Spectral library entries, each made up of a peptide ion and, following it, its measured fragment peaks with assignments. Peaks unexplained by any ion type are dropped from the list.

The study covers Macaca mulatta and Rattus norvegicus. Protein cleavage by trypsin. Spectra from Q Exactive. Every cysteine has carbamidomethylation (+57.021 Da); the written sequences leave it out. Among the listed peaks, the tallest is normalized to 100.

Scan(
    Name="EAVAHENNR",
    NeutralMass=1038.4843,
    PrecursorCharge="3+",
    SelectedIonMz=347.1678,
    peakList={72.081: (100, "Imm-V"), 84.045: (32, "Imm-E-H2O"), 102.055: (27, "a1"), 110.071: (34, "Imm-H"), 112.087: (21, "Imm-R-NH3"), 158.092: (19, "y1-NH3"), 173.092: (45, "a2"), 175.119: (91, "y1"), 183.076: (11, "b2-H2O"), 201.086: (14, "b2"), 272.135: (10, "y2-NH3"), 335.156: (61, "y5 2+"), 338.146: (21, "AHE internal"), 370.675: (39, "y6 2+"), 403.208: (13, "y3"), 420.210: (9, "y7 2+"), 532.246: (47, "y4"), 669.306: (10, "y5"), 740.346: (7, "y6")}
)
Confidence in the match: very high, 99%